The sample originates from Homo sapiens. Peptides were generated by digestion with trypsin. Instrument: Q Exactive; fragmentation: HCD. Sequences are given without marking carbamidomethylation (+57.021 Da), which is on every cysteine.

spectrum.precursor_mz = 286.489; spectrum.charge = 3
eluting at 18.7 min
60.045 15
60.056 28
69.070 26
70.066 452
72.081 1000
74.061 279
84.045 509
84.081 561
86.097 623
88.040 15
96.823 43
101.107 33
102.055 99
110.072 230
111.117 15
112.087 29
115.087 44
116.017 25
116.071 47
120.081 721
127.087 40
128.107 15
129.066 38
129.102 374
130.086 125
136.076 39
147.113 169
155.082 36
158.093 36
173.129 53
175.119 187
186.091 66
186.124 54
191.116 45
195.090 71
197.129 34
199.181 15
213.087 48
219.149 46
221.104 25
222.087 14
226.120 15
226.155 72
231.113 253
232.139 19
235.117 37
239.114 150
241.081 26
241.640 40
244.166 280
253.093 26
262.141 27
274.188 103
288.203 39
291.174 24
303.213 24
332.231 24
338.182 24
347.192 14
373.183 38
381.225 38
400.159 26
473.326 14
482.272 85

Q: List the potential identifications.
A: EFVTHPK (confidence 0.98)

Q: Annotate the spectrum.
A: 147.113 (y1) | 74.061 (y1^2) | 244.166 (y2) | 381.225 (y3) | 191.116 (y3^2) | 482.272 (y4) | 241.640 (y4^2) | 291.174 (y5^2) | 129.102 (y1-H2O) | 130.086 (y1-NH3) | 226.155 (y2-H2O) | 102.055 (a1) | 221.104 (internal-TH-H2O) | 235.117 (internal-HP) | 239.114 (internal-TH) | 338.182 (internal-VTH) | 70.066 (P immonium) | 72.081 (V immonium) | 84.045 (E-H2O immonium) | 84.081 (K-NH3 immonium) | 101.107 (K immonium) | 110.072 (H immonium) | 120.081 (F immonium)

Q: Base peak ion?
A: The ion observed at m/z 72.081 is V immonium. It represents the immonium ion of valine.

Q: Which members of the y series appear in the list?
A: y1, y2, y3, y4 and y5.

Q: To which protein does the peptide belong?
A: Cytosol aminopeptidase (LAP3, P28838), residues 470 to 476.

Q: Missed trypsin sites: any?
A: None.